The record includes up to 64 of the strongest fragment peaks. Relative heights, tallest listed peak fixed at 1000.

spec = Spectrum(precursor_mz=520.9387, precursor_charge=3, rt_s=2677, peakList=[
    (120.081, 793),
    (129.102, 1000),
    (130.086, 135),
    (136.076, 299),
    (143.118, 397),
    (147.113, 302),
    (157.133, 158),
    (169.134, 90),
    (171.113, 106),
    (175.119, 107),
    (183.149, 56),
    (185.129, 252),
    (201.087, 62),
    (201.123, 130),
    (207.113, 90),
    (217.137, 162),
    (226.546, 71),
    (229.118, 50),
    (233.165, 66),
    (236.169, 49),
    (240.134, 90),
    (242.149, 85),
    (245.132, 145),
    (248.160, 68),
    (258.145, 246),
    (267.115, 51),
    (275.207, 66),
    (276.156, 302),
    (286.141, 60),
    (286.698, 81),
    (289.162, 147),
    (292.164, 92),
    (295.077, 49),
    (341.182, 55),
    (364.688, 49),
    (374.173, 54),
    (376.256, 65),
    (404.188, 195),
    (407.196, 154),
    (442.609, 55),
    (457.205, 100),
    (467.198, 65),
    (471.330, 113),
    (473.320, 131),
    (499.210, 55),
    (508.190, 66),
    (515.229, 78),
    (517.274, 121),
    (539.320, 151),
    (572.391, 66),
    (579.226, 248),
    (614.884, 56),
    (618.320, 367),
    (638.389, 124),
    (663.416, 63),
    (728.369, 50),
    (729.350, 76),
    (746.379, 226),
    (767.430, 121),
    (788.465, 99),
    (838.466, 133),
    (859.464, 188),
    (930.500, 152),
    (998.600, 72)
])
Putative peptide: MFM[Oxidation]HPLTDVGIKR (confidence 0.60); else M[Oxidation]FMHPLTDVGIKR (confidence 0.30)
Protein: Probable transaldolase (tal, H9UEJ5)
Protein's organism: Fervidobacterium pennivorans
Neutral mass: 1559.794 Da
Fragment ions under the best match:
* 120.08 = imm(F)
* 473.32 = y4
* 175.12 = y1
* 788.47 = y7
* 286.70 = y5++
* 998.60 = y9
* 572.39 = y5
* 499.21 = b4-CH4SO
Probable second peptide in the scan: M[Oxidation]M[Oxidation]VNAFAEVYKTK/3 at m/z 521.92, with y1 147.11, y2 248.16, b2 295.08, y3 376.26, b4 508.19, y4 539.32, b5 579.23, y5 638.39, y6 767.43, y7 838.47

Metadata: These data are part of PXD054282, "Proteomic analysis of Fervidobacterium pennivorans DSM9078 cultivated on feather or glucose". Sample species: Fervidobacterium pennivorans DSM 9078. Sample conditions: strain: DSM 9078; genome: CP003260. Cleaved with trypsin. Mass spectrometer used: Orbitrap Exploris 480.